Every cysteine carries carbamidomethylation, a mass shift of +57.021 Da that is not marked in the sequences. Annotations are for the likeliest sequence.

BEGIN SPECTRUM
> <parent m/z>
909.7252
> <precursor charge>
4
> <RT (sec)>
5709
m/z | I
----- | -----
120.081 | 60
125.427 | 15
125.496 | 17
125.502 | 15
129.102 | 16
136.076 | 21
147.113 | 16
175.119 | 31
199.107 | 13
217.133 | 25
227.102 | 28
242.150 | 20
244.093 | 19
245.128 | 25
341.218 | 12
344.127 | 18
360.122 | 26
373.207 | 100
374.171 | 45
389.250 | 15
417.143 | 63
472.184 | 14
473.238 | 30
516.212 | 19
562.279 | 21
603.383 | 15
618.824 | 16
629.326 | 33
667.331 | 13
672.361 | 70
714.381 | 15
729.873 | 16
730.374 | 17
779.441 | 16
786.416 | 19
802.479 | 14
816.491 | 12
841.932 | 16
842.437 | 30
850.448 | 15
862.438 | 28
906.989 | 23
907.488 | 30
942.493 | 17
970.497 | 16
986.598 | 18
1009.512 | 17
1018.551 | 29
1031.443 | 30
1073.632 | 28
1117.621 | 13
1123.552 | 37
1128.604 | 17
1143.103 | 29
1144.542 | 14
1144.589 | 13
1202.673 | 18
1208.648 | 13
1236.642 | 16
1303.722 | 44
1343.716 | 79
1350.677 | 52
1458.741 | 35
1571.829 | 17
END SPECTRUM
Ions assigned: 175.119 is y1 +R | 802.479 is y6 | 1018.551 is y8 +TD | 1117.621 is y9 +V | 373.207 is y9^3+ | 1343.716 is y11 +PE | 672.361 is y11^2+ | 1458.741 is y12 +D | 729.873 is y12^2+ | 1571.829 is y13 +I | 786.416 is y13^2+ | 850.448 is y14^2+ +Q | 906.989 is y15^2+ +L | 1143.103 is y19^2+ | 862.438 is b8 | 1009.512 is b9 +F | 1123.552 is b10 +N | 562.279 is b10^2+ | 1236.642 is b11 +L | 618.824 is b11^2+ | 1350.677 is b12 +N | 841.932 is y14-17^2+ | 667.331 is b12-17^2+ | 1208.648 is a11 | 199.107 is PE-28 internal | 217.133 is PF-28 internal | 227.102 is PE internal | 242.150 is LQ internal | 245.128 is PF internal | 341.218 is VLQ internal | 374.171 is PFE internal | 473.238 is PFEV internal | 714.381 is PFEVLQ internal | 120.081 is F immonium | 136.076 is Y immonium | 730.374 is y12^2+ 13C | 842.437 is y14-17^2+ 13C | 907.488 is y15^2+ 13C
Candidates:
* LTRPGSSYFNLNPFEVLQIDPEVTDEEIKKR selected as M+1, probability 0.90
Matched intensity: 67%; Protein match: DnaJ homolog subfamily C member 8 (DNAJC8, O75937); Location: 46-76; Species: Homo sapiens; Precursor neutral mass: 3634.872 Da (M+1 peak)

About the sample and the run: The sample comes from Homo sapiens. Recorded for this sample: material: Burkitt lymphoma cells; extract: whole proteome; method: Q Exactive LC-MS/MS. The peptides result from digestion with trypsin. Spectra were acquired by HCD fragmentation.